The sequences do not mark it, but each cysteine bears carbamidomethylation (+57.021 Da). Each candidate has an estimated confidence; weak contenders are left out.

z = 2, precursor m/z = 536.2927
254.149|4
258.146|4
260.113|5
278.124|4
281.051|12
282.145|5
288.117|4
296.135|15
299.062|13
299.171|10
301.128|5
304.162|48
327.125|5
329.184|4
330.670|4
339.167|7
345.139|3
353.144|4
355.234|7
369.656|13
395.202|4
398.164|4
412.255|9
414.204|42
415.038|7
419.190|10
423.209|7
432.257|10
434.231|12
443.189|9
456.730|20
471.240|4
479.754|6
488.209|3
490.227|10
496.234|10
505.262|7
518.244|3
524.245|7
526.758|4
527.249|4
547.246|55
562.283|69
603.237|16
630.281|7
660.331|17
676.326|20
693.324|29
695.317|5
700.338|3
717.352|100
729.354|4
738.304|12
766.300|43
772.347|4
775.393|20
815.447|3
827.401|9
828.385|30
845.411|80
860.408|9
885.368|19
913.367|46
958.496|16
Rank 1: ILQGLGADER
Reliability: near certain
Modifications: none; Chemical formula: C45H78N14O16; Calculated monoisotopic mass: 1070.5720 Da; Precursor mass error: -1.1 ppm; Intensity explained: 47%; From protein: Efflux transporter, RND family, MFP subunit (MXAN_2968, Q1D846); Location: 345-354; Precursor neutral mass: 1070.571 Da; Residues whose order the peaks leave open: E9-R10
Peak labels:
304.162: y2
419.190: y3
490.227: y4
547.246: y5
660.331: y6
330.670: y6++
717.352: y7
845.411: y8
423.209: y8++
958.496: y9
479.754: y9++
355.234: b3
412.255: b4
827.401: y8-H2O
828.385: y8-NH3
414.204: y8-H2O++
471.240: y9-NH3++
299.171: int(LQG)
Probable second peptide in the scan: DTDRDYFMGASEAK, charge 3, m/z 535.90; its peaks: b4 488.209, y5 505.262, y6 562.283, b5 603.237, y7 693.324, b6 766.300, b7 913.367

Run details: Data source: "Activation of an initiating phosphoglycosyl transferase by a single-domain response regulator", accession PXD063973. The analysed material came from Myxococcus xanthus DK 1622. The study asks how the phosphorylated single-domain response regulator EpsW activates exopolysaccharide biosynthesis in Myxococcus xanthus. It compares whole-cell proteomes of an epsW deletion mutant and wild type, and uses MiniTurbo proximity labelling (mTurbo-EpsW versus an sfGFP-mTurbo control) in wild type, difE and difD difG mutant backgrounds to find EpsW interaction partners. Conditions of this sample: strain: DK1622 background; material: cells. The digesting enzyme was trypsin. Fragmentation: HCD; instrument: Orbitrap Exploris 480.